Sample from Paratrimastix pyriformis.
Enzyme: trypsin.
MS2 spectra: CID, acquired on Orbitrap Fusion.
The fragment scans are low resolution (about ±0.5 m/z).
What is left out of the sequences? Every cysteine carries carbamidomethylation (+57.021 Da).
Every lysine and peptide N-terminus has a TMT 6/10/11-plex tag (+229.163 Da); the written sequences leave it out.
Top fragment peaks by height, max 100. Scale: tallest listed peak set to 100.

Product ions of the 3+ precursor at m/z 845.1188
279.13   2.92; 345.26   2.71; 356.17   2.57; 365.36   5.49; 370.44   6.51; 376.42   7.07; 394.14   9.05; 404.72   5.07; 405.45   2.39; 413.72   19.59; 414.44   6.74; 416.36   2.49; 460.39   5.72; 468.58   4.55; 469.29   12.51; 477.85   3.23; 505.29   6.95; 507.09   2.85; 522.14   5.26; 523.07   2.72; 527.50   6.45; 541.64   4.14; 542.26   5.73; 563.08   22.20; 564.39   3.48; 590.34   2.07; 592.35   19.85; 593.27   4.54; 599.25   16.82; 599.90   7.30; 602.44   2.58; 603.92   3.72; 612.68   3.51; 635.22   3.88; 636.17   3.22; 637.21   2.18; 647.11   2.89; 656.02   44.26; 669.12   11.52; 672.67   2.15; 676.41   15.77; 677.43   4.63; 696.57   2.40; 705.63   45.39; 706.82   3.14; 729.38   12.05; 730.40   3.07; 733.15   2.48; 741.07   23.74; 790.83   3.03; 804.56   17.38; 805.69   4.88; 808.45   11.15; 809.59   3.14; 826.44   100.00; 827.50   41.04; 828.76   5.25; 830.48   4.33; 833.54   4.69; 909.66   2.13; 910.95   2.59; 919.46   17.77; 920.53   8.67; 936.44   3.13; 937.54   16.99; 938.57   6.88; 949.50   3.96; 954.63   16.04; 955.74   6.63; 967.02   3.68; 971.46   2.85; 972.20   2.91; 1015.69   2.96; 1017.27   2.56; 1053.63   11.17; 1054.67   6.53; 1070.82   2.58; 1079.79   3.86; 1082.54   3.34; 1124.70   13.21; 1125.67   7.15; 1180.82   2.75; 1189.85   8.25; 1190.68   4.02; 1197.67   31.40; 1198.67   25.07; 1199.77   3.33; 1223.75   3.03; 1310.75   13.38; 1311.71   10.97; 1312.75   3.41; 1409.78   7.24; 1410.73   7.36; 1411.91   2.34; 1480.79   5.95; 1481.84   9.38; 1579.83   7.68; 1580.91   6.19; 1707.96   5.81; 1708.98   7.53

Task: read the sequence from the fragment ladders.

Converting the precursor at m/z 845.1188 (3+) to neutral mass gives 2532.335 Da.

y series, C-terminal residue first, counted from water plus a proton (19.018):
y1 376.42: +357.40 = K(+229.16)
y2 505.29: +128.87 = E
y3 592.35: +87.06 = S
y4 729.38: +137.03 = H
y5 826.44: +97.06 = P
y6 954.63: +128.19 = Q
y7 1053.63: +99.00 = V
y8 1124.70: +71.07 = A
y9 1223.75: +99.05 = V
Gap between the last y ion and the whole peptide (MH+): 1309.59 = unidentified residues

b-ion ladder, read starting at the N-terminus, from a single proton (1.007):
b1 345.26: +344.25 = D with the terminal +229.16
b2 416.36: +71.10 = A
b4 676.41: +260.05 = perhaps E + M, or F + L/I, or L/I + M(+15.99), or P + Y (order unknown)
b5 804.56: +128.15 = Q
b6 919.46: +114.90 = D
b7 1082.54: +163.08 = Y
b8 1197.67: +115.13 = D
b9 1310.75: +113.08 = L/I
b10 1409.78: +99.03 = V
b11 1480.79: +71.01 = A
b12 1579.83: +99.04 = V
b13 1707.96: +128.13 = Q

From these steps alone: DA[260.05]QDYDLVAVQPHSEK. Each L may be isoleucine.

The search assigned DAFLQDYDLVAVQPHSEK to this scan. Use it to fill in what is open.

FL weighs 260.152, for the gap of 260.05.
The peptide's calculated mass is 2532.327 Da.

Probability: 99%
Annotated peaks: 345.26 b1; 376.42 y1; 413.72 y5^2+; 416.36 b2; 505.29 y2; 563.08 y8^2+; 592.35 y3; 593.27 y3 isotope; 599.25 b8^2+; 656.02 b9^2+; 669.12 y10^2+; 676.41 b4; 677.43 b4 isotope; 705.63 b10^2+; 729.38 y4; 730.40 y4 isotope; 741.07 b11^2+; 804.56 b5; 805.69 b5 isotope; 826.44 y5; 827.50 y5 isotope; 919.46 b6; 920.53 b6 isotope; 937.54 y6-17; 938.57 y6-17 isotope; 954.63 y6; 955.74 y6 isotope; 1053.63 y7; 1054.67 y7 isotope; 1079.79 b17^2+; 1082.54 b7; 1124.70 y8; 1125.67 y8 isotope; 1197.67 b8; 1198.67 b8 isotope; 1223.75 y9; 1310.75 b9; 1311.71 b9 isotope; 1409.78 b10; 1410.73 b10 isotope; 1480.79 b11; 1579.83 b12; 1580.91 b12 isotope; 1707.96 b13; 1708.98 b13 isotope